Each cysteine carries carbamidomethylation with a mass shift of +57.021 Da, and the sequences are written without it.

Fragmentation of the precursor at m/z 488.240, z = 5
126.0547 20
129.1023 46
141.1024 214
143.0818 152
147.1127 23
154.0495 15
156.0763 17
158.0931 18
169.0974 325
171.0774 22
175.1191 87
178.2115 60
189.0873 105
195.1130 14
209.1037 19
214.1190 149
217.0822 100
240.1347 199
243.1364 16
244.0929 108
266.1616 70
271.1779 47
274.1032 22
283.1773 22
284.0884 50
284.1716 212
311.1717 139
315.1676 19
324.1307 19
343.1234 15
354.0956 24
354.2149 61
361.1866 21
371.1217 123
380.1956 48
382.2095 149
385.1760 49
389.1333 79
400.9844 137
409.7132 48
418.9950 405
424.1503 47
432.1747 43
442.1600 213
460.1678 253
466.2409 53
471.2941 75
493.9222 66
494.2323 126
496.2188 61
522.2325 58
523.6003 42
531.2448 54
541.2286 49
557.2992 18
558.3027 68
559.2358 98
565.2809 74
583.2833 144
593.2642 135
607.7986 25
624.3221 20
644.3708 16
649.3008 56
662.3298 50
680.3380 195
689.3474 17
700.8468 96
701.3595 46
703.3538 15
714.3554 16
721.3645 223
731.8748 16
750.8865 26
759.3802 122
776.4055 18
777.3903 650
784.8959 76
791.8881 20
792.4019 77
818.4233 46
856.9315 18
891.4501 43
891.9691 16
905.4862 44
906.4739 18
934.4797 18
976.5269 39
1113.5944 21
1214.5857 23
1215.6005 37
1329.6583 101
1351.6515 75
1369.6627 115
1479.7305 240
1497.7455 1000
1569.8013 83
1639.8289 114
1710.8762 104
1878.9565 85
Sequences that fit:
1) SEGDAVPAAAAPATDHAKPPPSDHK | 0.99
Mods: none
Monoisotopic mass: 2436.1670 Da
Intensity explained: 69%
Bonds covered: 20 of 24
Organism: Trichoplusia ni
Order not shown by the fragments: S1-E2, T14-D15, P21-D23
Labelled peaks: y1 147.1127, y2 284.1716, y5 583.2833, y6 680.3380, y7 777.3903, y8 905.4862, y9 976.5269, y10 1113.5944, y10 2+ 557.2992, y12 1329.6583, y13 2+ 700.8468, y14 1497.7455, y15 2+ 784.8959, y15 3+ 523.6003, y16 1639.8289, y17 1710.8762, y18 2+ 891.4501, y19 1878.9565, b2 217.0822, b3 274.1032, b4 389.1333, b5 460.1678, b6 559.2358, y1-H2O 129.1023, y2-H2O 266.1616, y5-H2O 565.2809, y6-H2O 662.3298, y7-H2O 759.3802, y7-H2O 2+ 380.1956, y14-H2O 1479.7305, b4-H2O 371.1217, b5-H2O 442.1600, b6-H2O 541.2286, a2 189.0873, a5 432.1747, a6 531.2448, internal PA-CO 141.1024, internal AA 143.0818, internal PA 169.0974, internal PP 195.1130, internal HA 209.1037, internal AAA 214.1190, internal PAA 240.1347, internal GDA 244.0929, internal PAAA 311.1717, internal DHA 324.1307, internal PAAAA 382.2095, internal PATDH 522.2325

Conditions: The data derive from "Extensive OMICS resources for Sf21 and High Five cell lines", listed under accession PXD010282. Organisms in this study: Spodoptera frugiperda and Trichoplusia ni. Experimental condition: strain: High Five; material: cells; extract: tryptic peptides, high pH reversed-phase prefractionated; method: MaxQuant Andromeda peak list, HCD FTMS. Digestion enzyme: trypsin. Peaks come from MaxQuant's processed lists, in which most multiply charged fragments are given as 1+.